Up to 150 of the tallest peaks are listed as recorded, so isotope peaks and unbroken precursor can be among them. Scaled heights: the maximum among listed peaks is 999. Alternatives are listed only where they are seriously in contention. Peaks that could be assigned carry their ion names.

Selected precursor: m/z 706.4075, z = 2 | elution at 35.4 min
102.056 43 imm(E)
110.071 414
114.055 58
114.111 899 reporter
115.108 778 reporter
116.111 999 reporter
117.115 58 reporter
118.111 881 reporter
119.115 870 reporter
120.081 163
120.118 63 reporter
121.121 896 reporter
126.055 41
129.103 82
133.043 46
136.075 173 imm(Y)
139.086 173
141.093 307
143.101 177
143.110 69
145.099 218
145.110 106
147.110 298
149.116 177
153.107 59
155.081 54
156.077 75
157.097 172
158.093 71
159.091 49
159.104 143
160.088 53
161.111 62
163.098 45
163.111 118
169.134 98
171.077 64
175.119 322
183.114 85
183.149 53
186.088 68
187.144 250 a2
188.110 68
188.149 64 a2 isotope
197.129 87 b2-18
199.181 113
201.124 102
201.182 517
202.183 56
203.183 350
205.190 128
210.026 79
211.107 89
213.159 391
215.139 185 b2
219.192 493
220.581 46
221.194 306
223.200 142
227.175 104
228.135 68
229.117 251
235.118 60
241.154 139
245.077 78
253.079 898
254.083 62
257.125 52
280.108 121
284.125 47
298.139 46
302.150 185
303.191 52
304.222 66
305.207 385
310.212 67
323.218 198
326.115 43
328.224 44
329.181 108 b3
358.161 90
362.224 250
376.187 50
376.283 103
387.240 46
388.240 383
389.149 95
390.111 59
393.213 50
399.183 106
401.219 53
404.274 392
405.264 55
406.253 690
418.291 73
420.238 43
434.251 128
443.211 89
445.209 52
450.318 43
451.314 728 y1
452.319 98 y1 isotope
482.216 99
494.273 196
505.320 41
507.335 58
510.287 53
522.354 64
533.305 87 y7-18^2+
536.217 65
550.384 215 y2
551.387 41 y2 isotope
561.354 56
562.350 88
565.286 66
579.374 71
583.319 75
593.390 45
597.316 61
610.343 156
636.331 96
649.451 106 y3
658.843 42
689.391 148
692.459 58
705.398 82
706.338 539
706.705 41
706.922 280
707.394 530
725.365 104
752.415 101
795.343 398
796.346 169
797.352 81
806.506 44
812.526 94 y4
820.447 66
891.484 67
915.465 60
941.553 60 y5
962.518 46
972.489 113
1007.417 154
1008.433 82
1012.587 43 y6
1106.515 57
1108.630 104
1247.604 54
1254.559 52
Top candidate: TLNAAEYVVK[iTRAQ8plex]
Match confidence: 90%
Next best: none
Mods: an iTRAQ 8-plex tag on K10
Monoisotopic mass: 1410.8025 Da
Precursor error: -1.5 ppm
Explained intensity: 31%
Cleavages seen: 8 of 9
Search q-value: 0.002
From protein: Succinate--CoA ligase [GDP-forming] subunit beta, mitochondrial (C7M84_020658, A0A423U904)
Protein positions: 66-75
Taxon: Penaeus vannamei
Measured neutral mass: 1410.800 Da

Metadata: The sample analysed here came from Penaeus vannamei. For digestion, trypsin was used. Instrument = Q Exactive HF.